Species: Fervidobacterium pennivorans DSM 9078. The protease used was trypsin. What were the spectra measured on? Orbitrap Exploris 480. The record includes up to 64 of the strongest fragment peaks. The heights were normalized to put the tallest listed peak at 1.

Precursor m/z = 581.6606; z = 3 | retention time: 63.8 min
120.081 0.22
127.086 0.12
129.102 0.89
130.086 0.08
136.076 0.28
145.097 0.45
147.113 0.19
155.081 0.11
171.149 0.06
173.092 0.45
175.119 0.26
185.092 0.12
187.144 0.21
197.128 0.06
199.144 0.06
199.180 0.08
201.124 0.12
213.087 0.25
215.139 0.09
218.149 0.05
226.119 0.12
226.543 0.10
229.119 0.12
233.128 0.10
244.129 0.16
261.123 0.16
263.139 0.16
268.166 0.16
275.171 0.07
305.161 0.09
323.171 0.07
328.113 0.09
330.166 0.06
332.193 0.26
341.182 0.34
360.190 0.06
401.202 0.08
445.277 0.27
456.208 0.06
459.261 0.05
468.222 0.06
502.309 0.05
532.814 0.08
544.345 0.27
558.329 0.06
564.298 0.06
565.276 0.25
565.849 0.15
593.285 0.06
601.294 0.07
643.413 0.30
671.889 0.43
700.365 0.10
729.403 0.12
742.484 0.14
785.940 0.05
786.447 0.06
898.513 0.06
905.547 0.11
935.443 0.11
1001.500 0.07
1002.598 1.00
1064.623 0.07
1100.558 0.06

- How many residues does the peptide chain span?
  17 amino acid residues.

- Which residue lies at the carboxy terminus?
  Residue: lysine (K).

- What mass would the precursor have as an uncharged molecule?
  The expression (m/z − 1.00728) × 3 evaluates to 1741.960 Da.

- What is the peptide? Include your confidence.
    ATLN[Deamidated]PDKPYVVVLGGAK: confident, 99%

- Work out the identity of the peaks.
  129.102 (y1-H2O) | 130.086 (y1-NH3) | 136.076 (Imm-Y) | 145.097 (a2) | 147.113 (y1) | 155.081 (b2-H2O) | 171.149 (int(VV-CO)) | 173.092 (b2) | 185.092 (int(N[Deamidated]P-CO)) | 187.144 (int(TL-CO)) | 197.128 (int(TL-H2O)) | 199.144 (int(VV)) | 201.124 (y2-NH3) | 213.087 (int(N[Deamidated]P)) | 215.139 (int(TL)) | 218.149 (y2) | 229.119 (int(LN[Deamidated])) | 233.128 (int(PY-CO)) | 244.129 (int(DK)) | 261.123 (int(PY)) | 263.139 (int(YV)) | 268.166 (b3-H2O) | 275.171 (y3) | 328.113 (int(N[Deamidated]PD)) | 330.166 (int(TLN[Deamidated])) | 332.193 (y4) | 341.182 (int(PDK)) | 360.190 (int(PYV)) | 401.202 (b4) | 445.277 (y5) | 456.208 (int(N[Deamidated]PDK)) | 459.261 (int(PYVV)) | 544.345 (y6) | 558.329 (int(PYVVV)) | 565.849 (y11++) | 601.294 (int(PDKPY)) | 643.413 (y7) | 671.889 (y13++) | 700.365 (int(PDKPYV)) | 729.403 (y14++) | 742.484 (y8) | 785.940 (y15++) | 786.447 (y15++ isotope) | 905.547 (y9) | 1001.500 (b9) | 1002.598 (y10) | 1100.558 (b10)